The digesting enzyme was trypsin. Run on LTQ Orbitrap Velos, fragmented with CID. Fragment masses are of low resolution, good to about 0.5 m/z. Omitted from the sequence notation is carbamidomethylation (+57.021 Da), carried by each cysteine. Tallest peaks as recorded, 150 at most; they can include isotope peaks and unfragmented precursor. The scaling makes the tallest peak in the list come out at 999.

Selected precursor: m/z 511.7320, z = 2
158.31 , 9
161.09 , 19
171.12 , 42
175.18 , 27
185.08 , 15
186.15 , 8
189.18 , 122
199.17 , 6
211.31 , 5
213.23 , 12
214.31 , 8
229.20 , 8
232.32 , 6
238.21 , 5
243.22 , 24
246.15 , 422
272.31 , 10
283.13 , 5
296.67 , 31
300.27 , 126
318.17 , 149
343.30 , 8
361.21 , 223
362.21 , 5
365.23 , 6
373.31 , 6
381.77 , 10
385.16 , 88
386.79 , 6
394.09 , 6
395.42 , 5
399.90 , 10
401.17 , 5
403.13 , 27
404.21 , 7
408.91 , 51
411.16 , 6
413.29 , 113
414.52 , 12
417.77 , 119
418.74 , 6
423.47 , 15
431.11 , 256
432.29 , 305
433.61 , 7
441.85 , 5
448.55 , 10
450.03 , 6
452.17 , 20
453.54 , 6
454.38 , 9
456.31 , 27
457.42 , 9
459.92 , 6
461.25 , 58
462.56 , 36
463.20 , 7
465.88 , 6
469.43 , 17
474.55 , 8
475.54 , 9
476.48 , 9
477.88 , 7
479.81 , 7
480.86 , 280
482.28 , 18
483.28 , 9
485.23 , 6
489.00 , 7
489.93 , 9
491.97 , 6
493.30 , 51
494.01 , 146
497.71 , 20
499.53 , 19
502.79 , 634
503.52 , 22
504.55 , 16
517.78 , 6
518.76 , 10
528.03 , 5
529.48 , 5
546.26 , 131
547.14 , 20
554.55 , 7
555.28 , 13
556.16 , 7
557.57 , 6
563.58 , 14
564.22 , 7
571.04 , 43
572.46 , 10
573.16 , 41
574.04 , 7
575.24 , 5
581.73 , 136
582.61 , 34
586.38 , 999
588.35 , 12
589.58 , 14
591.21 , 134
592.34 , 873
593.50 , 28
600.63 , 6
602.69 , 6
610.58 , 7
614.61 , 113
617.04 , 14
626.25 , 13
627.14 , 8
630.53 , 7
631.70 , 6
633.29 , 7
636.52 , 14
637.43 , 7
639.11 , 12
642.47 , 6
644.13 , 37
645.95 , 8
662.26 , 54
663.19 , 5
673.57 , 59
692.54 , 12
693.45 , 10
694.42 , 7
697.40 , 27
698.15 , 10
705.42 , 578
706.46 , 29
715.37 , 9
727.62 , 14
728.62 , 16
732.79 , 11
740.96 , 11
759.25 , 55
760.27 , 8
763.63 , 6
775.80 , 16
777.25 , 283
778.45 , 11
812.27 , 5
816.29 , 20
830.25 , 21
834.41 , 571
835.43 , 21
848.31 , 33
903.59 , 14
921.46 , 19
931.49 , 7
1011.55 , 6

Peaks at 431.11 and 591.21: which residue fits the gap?
gap=160.10; residue=cysteine (C) with carbamidomethylation; residue mass=160.03

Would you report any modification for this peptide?
No, none.

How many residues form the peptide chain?
A total of 9 residues.

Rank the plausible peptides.
TSELCADAR (confidence 99%)

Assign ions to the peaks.
592.34 → y5+
502.79 → parent-H2O++
705.42 → y6+
834.41 → y7+
246.15 → y2+
432.29 → y4+
777.25 → b7+
431.11 → b4+
361.21 → y3+
318.17 → b3+
591.21 → b5+
300.27 → b3-H2O+
189.18 → b2+
417.77 → y7++
413.29 → b4-H2O+
461.25 → y8++
759.25 → b7-H2O+
662.26 → b6+
171.12 → b2-H2O+
848.31 → b8+
296.67 → y5++
706.46 → y6+ M+1
593.50 → y5+ M+1
175.18 → y1+
835.43 → y7+ M+1
760.27 → b7-H2O+ M+1
362.21 → y3+ M+1
663.19 → b6+ M+1

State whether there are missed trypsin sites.
No missed cleavages.

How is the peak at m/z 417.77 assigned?
m/z 417.77: y7++, the last 7 residues (ELCADAR), charge 2+.

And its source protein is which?
Dockerin type 1 (HYQ45_009446, A0A8I2ZKS8), residues 183 to 191 (not unique: other genes encoding it, 3).